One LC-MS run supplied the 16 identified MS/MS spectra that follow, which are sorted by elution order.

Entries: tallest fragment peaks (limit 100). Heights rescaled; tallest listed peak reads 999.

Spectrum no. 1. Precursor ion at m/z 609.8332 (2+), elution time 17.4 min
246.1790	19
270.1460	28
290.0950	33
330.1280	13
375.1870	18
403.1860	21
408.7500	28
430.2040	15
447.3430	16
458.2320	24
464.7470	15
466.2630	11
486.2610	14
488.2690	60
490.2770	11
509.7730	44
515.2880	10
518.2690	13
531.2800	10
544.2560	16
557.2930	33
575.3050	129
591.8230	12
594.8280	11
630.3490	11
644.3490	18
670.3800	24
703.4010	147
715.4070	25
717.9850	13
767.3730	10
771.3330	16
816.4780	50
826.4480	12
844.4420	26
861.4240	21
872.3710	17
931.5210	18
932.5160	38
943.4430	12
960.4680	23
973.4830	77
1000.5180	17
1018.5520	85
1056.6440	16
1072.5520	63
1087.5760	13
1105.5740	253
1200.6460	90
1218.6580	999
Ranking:
1. LSSDLKAEEVK - 99%
Modifications: none
Explained intensity: 80%
Cleavages seen: 10 of 10
Residues whose order the peaks leave open: none
Assigned peaks:
246.1790,y2 +VK
575.3050,y5 +AEE
703.4010,y6 +K
816.4780,y7 +L
408.7500,y7^2
931.5210,y8 +D
466.2630,y8^2
1018.5520,y9 +S
509.7730,y9^2
1105.5740,y10 +S
403.1860,b4
644.3490,b6 +LK
715.4070,b7 +A
844.4420,b8 +E
973.4830,b9 +E
1072.5520,b10 +V
486.2610,y4-H2O
557.2930,y5-H2O
1000.5180,y9-H2O
1087.5760,y10-H2O
270.1460,b3-H2O
375.1870,a4
1218.6580,prec
330.1280,AEE internal

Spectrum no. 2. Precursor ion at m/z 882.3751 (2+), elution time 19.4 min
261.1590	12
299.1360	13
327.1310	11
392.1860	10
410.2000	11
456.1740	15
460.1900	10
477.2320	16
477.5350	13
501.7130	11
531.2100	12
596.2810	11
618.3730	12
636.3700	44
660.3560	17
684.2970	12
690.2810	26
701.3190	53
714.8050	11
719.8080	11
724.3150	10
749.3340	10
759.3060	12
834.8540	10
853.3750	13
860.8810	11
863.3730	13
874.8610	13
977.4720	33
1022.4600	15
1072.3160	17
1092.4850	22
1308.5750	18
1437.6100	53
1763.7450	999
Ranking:
1. YYESEDYISHTDNK - 99%
Modifications: none
Explained intensity: 80%
Cleavages seen: 7 of 13
Residues whose order the peaks leave open: S4-E5, Y7-I8, S9-H10, T11-D12, N13-K14
Assigned peaks:
261.1590,y2 +NK
477.2320,y4 +TD
701.3190,y6 +SH
977.4720,y8 +YI
1092.4850,y9 +D
1308.5750,y11 +SE
1437.6100,y12 +E
327.1310,b2 +YY
456.1740,b3 +E
596.2810,y5-H2O
684.2970,y6-NH3
299.1360,a2
1763.7450,prec

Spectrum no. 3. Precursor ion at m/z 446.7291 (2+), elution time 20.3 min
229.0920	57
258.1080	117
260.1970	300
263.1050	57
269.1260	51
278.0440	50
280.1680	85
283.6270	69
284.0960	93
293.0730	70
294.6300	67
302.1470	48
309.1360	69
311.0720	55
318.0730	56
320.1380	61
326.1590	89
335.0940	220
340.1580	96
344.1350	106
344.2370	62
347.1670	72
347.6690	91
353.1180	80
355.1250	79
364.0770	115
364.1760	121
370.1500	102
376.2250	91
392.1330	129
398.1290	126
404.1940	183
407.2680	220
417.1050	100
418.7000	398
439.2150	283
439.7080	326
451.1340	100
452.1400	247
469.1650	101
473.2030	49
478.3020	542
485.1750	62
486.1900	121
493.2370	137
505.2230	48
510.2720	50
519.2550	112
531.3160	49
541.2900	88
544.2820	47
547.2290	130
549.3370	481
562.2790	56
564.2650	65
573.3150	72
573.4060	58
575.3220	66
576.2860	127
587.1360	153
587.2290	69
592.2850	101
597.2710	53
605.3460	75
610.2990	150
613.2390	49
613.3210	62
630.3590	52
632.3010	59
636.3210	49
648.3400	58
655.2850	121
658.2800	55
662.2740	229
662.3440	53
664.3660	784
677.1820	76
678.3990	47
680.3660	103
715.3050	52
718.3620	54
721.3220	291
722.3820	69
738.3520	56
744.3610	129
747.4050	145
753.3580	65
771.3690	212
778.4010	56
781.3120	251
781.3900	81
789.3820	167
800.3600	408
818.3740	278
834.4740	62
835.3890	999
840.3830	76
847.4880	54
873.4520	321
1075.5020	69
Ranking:
1. NNDAAFIK - 99%
Modifications: none
Explained intensity: 22%
Cleavages seen: 6 of 7
Residues whose order the peaks leave open: I7-K8
Assigned peaks:
260.1970,y2 +IK
407.2680,y3 +F
478.3020,y4 +A
549.3370,y5 +A
664.3660,y6 +D
778.4010,y7 +N
229.0920,b2 +NN
486.1900,b5 +DAA
398.1290,b4-NH3
469.1650,b5-NH3
258.1080,DAA internal

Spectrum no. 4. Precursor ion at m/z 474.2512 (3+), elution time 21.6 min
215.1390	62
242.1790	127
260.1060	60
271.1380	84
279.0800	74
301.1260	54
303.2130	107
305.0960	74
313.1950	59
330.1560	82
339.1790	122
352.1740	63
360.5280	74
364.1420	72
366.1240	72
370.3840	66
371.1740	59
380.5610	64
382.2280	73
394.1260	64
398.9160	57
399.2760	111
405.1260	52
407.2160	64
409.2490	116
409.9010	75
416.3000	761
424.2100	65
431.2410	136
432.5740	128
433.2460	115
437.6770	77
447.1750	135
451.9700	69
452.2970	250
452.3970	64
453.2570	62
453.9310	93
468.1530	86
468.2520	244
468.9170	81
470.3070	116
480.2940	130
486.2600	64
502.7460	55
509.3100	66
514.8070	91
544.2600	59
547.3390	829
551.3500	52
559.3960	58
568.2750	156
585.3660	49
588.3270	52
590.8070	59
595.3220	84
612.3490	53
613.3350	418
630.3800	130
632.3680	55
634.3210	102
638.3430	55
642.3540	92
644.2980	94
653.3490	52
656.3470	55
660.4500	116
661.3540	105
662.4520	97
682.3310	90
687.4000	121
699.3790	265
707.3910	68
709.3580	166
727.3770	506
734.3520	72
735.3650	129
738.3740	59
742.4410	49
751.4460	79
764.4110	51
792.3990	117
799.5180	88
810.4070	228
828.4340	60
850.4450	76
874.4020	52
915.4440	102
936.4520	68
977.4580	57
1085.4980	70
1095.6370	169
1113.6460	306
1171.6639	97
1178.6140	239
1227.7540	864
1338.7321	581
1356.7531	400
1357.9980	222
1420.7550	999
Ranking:
1. EIRVDGGM[Oxidation]MLKR - 98%
Modifications: oxidation on M8
Explained intensity: 34%
Cleavages seen: 7 of 11
Residues whose order the peaks leave open: R3-D5, K11-R12
Assigned peaks:
303.2130,y2 +KR
416.3000,y3 +L
547.3390,y4 +M
1178.6140,y10
431.2410,y11^3 +I
613.3350,b5
727.3770,b7 +GG
874.4020,b8 +M[Oxidation]
399.2760,y3-NH3
630.3800,y5-CH4SO
339.1790,y5-NH3^2
687.4000,y6-CH4SO
502.7460,y9-H2O^2
480.2940,b4-H2O
595.3220,b5-H2O
709.3580,b7-H2O
810.4070,b8-CH4SO
215.1390,a2
699.3790,a7
468.2520,prec-H2O^3

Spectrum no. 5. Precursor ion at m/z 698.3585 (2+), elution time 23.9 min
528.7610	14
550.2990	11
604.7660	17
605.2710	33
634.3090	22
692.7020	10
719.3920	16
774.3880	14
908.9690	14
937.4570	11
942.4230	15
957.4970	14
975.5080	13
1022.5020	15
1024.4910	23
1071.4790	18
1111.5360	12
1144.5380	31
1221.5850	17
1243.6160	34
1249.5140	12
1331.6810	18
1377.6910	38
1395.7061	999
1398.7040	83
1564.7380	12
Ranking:
1. KGSVSYHSIFDR - 90%
Modifications: none
Explained intensity: 72%
Cleavages seen: 6 of 11
Residues whose order the peaks leave open: G2-V4, H7-S8, I9-D11
Assigned peaks:
550.2990,y4
774.3880,y6 +HS
937.4570,y7 +Y
1024.4910,y8 +S
634.3090,y11^2 +GSV
1221.5850,b11
1395.7061,prec

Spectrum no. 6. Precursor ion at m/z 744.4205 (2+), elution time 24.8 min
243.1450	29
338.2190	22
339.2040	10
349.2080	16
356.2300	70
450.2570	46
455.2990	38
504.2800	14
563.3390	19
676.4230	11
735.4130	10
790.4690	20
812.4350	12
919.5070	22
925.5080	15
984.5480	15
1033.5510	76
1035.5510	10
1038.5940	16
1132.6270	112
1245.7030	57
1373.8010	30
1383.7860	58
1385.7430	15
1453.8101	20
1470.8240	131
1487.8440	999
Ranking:
1. NKIVNENLITTTK - 99%
Modifications: none
Explained intensity: 86%
Cleavages seen: 10 of 12
Residues whose order the peaks leave open: T11-K13
Assigned peaks:
349.2080,y3 +TTK
450.2570,y4 +T
563.3390,y5 +I
676.4230,y6 +L
790.4690,y7 +N
919.5070,y8 +E
1033.5510,y9 +N
1132.6270,y10 +V
1245.7030,y11 +I
1373.8010,y12 +K
243.1450,b2 +NK
356.2300,b3 +I
455.2990,b4 +V
812.4350,b7 +NEN
925.5080,b8 +L
1038.5940,b9 +I
338.2190,b3-H2O
339.2040,b3-NH3
735.4130,prec-H2O^2
1487.8440,prec

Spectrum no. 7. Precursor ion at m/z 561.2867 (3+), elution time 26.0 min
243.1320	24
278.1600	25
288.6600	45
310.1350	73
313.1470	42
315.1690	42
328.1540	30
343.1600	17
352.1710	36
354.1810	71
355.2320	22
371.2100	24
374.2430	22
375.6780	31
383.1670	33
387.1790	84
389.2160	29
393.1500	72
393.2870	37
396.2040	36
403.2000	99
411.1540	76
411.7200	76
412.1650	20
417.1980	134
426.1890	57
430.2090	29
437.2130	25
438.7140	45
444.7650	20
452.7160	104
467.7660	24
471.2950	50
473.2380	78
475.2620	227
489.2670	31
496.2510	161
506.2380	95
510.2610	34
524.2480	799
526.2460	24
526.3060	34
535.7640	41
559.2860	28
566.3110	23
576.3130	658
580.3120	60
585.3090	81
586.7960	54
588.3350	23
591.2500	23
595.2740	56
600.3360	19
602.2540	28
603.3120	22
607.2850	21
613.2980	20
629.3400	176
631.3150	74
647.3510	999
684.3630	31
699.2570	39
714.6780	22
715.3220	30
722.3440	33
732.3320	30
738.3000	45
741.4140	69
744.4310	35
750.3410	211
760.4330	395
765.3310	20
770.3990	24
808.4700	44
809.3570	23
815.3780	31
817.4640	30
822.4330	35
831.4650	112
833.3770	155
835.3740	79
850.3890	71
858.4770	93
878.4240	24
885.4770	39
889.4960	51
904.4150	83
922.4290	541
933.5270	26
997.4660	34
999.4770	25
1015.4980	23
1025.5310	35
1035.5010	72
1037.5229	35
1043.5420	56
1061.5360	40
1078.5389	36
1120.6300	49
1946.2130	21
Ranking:
1. HSGELPETALATAQTR - 90%
Modifications: none
Explained intensity: 64%
Cleavages seen: 7 of 15
Residues whose order the peaks leave open: H1-L5, P6-E7, A13-R16
Assigned peaks:
475.2620,y4
576.3130,y5 +T
288.6600,y5^2
647.3510,y6 +A
760.4330,y7 +L
831.4650,y8 +A
524.2480,b5
750.3410,b7 +PE
375.6780,b7^2
922.4290,b9 +TA
1035.5010,b10 +L
559.2860,y5-NH3
629.3400,y6-H2O
315.1690,y6-H2O^2
1043.5420,y10-H2O
393.1500,b4-H2O
506.2380,b5-H2O
732.3320,b7-H2O
833.3770,b8-H2O
417.1980,b8-H2O^2
904.4150,b9-H2O
452.7160,b9-H2O^2
496.2510,a5
722.3440,a7
328.1540,PET internal

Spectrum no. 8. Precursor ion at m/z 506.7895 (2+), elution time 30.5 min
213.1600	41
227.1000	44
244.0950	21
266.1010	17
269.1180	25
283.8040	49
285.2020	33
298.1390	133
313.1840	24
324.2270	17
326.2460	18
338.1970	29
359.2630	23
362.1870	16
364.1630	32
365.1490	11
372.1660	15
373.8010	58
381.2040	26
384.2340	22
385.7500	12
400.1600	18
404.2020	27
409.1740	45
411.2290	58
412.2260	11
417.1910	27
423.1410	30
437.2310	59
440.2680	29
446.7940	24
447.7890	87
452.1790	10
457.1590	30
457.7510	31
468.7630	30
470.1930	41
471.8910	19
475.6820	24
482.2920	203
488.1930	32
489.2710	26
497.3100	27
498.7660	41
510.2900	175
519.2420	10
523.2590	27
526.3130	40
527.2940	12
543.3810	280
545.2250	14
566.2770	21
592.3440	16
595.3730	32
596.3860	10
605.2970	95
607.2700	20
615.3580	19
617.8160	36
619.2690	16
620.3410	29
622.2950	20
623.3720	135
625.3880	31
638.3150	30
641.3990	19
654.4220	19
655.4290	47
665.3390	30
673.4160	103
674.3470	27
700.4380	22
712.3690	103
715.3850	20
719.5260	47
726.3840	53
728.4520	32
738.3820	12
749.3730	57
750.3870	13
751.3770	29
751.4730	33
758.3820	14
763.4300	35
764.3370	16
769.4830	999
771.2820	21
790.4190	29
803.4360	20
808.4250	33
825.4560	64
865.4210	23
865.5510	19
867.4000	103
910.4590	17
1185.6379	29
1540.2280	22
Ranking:
1. DQPEALVLK - 85%
Modifications: none
Explained intensity: 37%
Cleavages seen: 3 of 8
Residues whose order the peaks leave open: D1-Q2, P3-E4, A5-L6, V7-K9
Assigned peaks:
359.2630,y3 +VLK
543.3810,y5 +AL
769.4830,y7 +PE
244.0950,b2 +DQ
470.1930,b4 +PE
654.4220,y6-H2O
751.4730,y7-H2O
440.2680,y8-H2O^2
452.1790,b4-H2O
298.1390,PEA internal
326.2460,LVL internal
510.2900,PEALV internal

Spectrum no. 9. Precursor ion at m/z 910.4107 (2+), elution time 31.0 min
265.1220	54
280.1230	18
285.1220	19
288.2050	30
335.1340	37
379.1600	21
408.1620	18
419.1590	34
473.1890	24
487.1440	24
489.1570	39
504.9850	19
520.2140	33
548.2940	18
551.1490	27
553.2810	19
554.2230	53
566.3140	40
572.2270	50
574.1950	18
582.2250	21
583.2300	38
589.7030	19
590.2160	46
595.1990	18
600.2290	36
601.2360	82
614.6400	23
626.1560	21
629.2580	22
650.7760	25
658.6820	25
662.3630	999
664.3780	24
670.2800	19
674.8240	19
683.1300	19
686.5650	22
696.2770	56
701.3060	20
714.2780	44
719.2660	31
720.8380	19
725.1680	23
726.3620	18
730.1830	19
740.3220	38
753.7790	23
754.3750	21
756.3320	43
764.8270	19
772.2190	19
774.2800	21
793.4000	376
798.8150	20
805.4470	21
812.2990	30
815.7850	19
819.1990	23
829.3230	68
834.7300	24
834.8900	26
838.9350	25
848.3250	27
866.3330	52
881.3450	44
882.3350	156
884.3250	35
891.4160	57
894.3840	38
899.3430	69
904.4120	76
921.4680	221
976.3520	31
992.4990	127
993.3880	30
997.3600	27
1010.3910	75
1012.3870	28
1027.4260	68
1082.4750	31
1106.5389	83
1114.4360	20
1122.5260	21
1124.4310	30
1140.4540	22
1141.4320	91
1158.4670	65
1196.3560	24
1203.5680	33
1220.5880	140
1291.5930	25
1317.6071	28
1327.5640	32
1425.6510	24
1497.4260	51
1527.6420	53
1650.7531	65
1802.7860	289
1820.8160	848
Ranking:
1. EYSGYNNAQMPNYIR - 99%
Modifications: none
Explained intensity: 45%
Cleavages seen: 8 of 14
Residues whose order the peaks leave open: E1-S3, G4-Y5, P11-Y13, I14-R15
Assigned peaks:
288.2050,y2 +IR
662.3630,y5 +PNY
793.4000,y6 +M
921.4680,y7 +Q
992.4990,y8 +A
1106.5389,y9 +N
1220.5880,y10 +N
720.8380,y12^2 +GY
600.2290,b5
714.2780,b6 +N
899.3430,b8 +NA
1027.4260,b9 +Q
1158.4670,b10 +M
1203.5680,y10-NH3
419.1590,b4-H2O
582.2250,b5-H2O
881.3450,b8-H2O
882.3350,b8-NH3
1010.3910,b9-NH3
1140.4540,b10-H2O
1141.4320,b10-NH3
265.1220,a2
335.1340,GYN internal

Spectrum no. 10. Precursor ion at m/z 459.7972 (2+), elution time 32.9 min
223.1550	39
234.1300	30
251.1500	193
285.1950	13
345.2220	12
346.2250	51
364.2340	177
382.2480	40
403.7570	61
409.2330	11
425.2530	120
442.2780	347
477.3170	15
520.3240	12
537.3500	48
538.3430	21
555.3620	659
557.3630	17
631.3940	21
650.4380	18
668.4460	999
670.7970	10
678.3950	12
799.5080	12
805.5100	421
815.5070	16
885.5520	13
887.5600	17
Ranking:
1. LHILPGLR - 99%
Modifications: none
Explained intensity: 90%
Cleavages seen: 6 of 7
Residues whose order the peaks leave open: L7-R8
Assigned peaks:
345.2220,y3 +GLR
442.2780,y4 +P
555.3620,y5 +L
668.4460,y6 +I
805.5100,y7 +H
251.1500,b2 +LH
364.2340,b3 +I
477.3170,b4 +L
631.3940,b6 +PG
425.2530,y4-NH3
346.2250,b3-H2O
223.1550,a2

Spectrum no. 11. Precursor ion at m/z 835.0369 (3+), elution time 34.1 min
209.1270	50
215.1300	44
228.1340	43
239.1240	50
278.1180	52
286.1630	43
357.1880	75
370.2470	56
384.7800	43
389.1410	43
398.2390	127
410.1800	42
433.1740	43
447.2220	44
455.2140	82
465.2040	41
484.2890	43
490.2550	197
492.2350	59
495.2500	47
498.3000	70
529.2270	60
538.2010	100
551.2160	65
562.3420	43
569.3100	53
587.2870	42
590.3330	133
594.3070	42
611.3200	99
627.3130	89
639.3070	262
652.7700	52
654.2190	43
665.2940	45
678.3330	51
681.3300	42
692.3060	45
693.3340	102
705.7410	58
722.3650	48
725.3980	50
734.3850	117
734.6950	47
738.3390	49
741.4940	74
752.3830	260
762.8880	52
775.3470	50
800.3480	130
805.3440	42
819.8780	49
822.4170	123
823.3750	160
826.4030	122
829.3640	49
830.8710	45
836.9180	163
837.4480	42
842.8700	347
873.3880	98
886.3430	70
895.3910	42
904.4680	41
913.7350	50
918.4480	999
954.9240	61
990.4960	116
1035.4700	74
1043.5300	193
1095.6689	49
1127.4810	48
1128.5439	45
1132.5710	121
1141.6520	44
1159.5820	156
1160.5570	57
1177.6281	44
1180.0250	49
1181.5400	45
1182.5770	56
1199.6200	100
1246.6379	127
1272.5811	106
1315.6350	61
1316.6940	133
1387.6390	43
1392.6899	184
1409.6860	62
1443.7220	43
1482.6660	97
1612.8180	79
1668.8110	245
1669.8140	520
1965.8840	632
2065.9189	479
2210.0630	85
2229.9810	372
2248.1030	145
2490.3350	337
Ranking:
1. SGEYTGYSSDAVSAFTMEKDTEK - 90%
Modifications: none
Explained intensity: 14%
Cleavages seen: 8 of 22
Residues whose order the peaks leave open: S1-G2, Y4-T5, S8-A11, V12-A14, F15-K19, D20-K23
Assigned peaks:
492.2350,y4
1128.5439,y9
693.3340,y12^2 +VSA
873.3880,y16^2
954.9240,y17^2 +Y
1965.8840,y18 +G
2229.9810,y20 +YT
1180.0250,y21^2 +E
1181.5400,y10-H2O
829.3640,prec-NH3^3

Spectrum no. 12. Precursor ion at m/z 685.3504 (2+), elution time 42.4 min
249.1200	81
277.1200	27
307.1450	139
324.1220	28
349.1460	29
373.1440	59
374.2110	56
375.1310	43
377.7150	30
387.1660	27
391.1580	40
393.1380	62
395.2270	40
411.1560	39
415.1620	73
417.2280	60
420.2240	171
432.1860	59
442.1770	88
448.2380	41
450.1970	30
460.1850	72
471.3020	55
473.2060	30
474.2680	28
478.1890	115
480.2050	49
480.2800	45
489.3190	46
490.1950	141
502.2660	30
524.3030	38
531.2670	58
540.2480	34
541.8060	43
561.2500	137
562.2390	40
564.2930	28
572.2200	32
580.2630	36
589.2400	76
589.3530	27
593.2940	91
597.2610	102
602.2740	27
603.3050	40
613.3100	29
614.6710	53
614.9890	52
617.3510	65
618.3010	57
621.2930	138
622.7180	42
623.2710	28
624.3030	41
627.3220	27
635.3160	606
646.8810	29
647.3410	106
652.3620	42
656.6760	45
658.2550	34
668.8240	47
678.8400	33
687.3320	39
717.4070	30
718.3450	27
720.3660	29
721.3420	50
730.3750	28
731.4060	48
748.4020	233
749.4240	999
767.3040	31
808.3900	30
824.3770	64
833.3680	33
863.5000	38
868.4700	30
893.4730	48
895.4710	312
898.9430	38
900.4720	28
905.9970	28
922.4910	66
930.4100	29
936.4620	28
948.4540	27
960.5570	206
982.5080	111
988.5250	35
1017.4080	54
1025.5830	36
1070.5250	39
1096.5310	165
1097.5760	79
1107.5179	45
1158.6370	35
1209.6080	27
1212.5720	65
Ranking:
1. [Gln->pyro-Glu]-QDPSPLPYLQTK - 90%
Modifications: cyclisation to pyroglutamate on the N-terminus
Explained intensity: 25%
Cleavages seen: 4 of 11
Residues whose order the peaks leave open: Q1-P3, P5-L6, Y8-K12
Assigned peaks:
652.3620,y5
749.4240,y6 +P
480.2800,y8^2 +PL
324.1220,b3 +[Gln->pyro-Glu]-QDP
411.1560,b4 +S
621.2930,b6 +PL
718.3450,b7 +P
471.3020,y4-H2O
731.4060,y6-H2O
393.1380,b4-H2O
490.1950,b5-H2O
593.2940,a6
374.2110,LPY internal
502.2660,PYLQ internal

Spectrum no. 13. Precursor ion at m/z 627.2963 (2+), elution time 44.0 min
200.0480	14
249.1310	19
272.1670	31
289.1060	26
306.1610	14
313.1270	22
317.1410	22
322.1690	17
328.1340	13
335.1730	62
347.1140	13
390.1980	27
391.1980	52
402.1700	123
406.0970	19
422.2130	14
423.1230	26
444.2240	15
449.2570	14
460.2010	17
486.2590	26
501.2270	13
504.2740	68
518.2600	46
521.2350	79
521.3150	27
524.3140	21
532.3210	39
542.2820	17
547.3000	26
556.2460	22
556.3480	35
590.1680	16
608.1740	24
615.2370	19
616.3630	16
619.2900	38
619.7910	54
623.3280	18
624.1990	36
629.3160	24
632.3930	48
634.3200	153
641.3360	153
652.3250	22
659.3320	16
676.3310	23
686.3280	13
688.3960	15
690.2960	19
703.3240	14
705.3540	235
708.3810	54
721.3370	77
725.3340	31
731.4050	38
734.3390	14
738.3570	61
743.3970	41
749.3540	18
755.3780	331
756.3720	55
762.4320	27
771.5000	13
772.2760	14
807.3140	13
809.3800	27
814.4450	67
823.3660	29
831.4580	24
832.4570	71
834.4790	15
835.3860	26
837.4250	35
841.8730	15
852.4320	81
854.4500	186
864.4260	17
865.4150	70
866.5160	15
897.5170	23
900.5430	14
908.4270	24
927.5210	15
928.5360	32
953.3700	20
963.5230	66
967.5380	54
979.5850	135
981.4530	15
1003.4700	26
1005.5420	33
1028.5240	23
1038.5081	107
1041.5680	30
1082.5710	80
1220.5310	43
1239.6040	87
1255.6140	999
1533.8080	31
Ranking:
1. C[Carbamidomethyl]MMAEVFLPR - 90%
Modifications: carbamidomethylation on C1
Explained intensity: 4%
Cleavages seen: 3 of 9
Residues whose order the peaks leave open: C1-M3, A4-V6, F7-L8, P9-R10
Assigned peaks:
272.1670,y2 +PR
532.3210,y4 +FL
831.4580,y7 +AEV
423.1230,b3 +C[Carbamidomethyl]MM
743.3970,y6-NH3
814.4450,y7-NH3
Apparently also in the isolation window: GC[Carbamidomethyl]WFALGEMGK (2+), giving y3 335.1730, y5 521.2350, y6 634.3200, y8 852.4320, y9 1038.5081

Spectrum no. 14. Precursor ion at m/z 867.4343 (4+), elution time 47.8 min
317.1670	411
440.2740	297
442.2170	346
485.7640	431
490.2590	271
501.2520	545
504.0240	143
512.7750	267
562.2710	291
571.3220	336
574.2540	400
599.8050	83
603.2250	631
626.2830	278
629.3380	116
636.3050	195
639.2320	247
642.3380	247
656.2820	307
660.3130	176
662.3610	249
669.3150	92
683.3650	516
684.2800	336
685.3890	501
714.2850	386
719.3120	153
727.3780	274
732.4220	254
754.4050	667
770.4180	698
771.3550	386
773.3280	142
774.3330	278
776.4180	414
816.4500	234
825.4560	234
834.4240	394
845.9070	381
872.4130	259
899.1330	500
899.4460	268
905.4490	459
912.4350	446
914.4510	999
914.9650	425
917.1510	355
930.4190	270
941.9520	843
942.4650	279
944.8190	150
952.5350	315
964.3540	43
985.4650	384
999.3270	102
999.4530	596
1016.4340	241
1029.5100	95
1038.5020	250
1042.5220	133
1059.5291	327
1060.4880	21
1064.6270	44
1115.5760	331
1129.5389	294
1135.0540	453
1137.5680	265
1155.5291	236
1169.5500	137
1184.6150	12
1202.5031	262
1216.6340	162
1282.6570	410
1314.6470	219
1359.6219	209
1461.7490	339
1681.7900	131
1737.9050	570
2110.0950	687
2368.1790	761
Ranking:
1. AEEGDTVAVGAVVC[Carbamidomethyl]LIDTDAAKPAGSGSAAPAAEAPK - 90%
Modifications: carbamidomethylation on C14
Explained intensity: 22%
Cleavages seen: 10 of 36
Residues whose order the peaks leave open: A1-T6, V7-A8, G10-V12, C14-I16, D17-D19, A20-S28, P31-K37
Assigned peaks:
683.3650,y7
754.4050,y8 +A
825.4560,y9 +A
776.4180,y18^2
941.9520,y21^2 +DTD
1135.0540,y24^2 +C[Carbamidomethyl]LI
2368.1790,y25 +V
1184.6150,y25^2
603.2250,b6
773.3280,b8 +VA
872.4130,b9 +V
1038.5020,y12-H2O
684.2800,b7-H2O
1681.7900,b17-H2O

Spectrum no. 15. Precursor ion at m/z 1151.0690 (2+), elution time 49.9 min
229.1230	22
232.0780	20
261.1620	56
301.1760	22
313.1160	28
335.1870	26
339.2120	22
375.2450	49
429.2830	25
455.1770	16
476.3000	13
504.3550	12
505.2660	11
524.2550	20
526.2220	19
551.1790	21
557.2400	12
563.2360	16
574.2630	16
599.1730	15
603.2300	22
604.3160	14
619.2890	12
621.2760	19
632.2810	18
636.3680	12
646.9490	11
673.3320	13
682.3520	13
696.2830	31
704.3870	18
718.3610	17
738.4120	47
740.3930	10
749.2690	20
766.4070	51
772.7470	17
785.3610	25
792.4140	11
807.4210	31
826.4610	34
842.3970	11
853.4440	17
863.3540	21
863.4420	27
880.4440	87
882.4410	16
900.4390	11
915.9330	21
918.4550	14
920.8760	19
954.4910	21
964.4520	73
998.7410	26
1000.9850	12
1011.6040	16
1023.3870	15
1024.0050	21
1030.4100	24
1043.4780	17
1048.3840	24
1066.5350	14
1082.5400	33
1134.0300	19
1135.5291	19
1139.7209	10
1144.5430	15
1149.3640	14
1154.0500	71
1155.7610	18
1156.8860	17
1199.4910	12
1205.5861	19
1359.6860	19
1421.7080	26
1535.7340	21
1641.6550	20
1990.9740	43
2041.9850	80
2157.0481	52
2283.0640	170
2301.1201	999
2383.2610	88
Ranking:
1. FILMNFNPNQQESTYVDLK - 90%
Modifications: none
Explained intensity: 17%
Cleavages seen: 8 of 18
Residues whose order the peaks leave open: F1-I2, M4-F6, P8-Q10, E12-S13, T14-D17, L18-K19
Assigned peaks:
738.4120,y6
954.4910,y8 +ES
1082.5400,y9 +Q
1421.7080,y12 +PNQ
1535.7340,y13 +N
964.4520,y16^2 +MNF
261.1620,b2 +FI
766.4070,b6
880.4440,b7 +N
2041.9850,b17
807.4210,y7-H2O

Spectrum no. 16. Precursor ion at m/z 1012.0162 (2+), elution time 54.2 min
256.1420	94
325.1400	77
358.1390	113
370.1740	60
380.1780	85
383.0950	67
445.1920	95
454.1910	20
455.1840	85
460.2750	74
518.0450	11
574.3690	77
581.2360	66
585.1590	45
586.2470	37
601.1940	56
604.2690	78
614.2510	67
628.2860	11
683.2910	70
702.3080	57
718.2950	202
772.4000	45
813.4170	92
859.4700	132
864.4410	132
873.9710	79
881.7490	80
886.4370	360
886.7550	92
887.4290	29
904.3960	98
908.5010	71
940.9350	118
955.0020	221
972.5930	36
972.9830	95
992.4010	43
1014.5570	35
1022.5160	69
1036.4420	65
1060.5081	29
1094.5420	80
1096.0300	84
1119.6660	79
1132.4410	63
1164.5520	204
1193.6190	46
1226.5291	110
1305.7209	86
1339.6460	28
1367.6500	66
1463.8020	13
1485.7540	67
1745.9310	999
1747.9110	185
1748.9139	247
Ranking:
1. NYPGTNAWFITANLEALK - 90%
Modifications: none
Explained intensity: 32%
Cleavages seen: 6 of 17
Residues whose order the peaks leave open: P3-A7, F9-I10, T11-L14, E15-K18
Assigned peaks:
460.2750,y4
1305.7209,y11
1745.9310,y16
955.0020,y17^2 +Y
904.3960,b8
1164.5520,b10 +FI
358.1390,b3-NH3
370.1740,PGTN internal

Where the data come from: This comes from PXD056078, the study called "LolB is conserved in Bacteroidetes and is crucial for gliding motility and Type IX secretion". Taxonomy: Flavobacterium johnsoniae. Enzyme: trypsin. Acquisition was done on timsTOF Pro.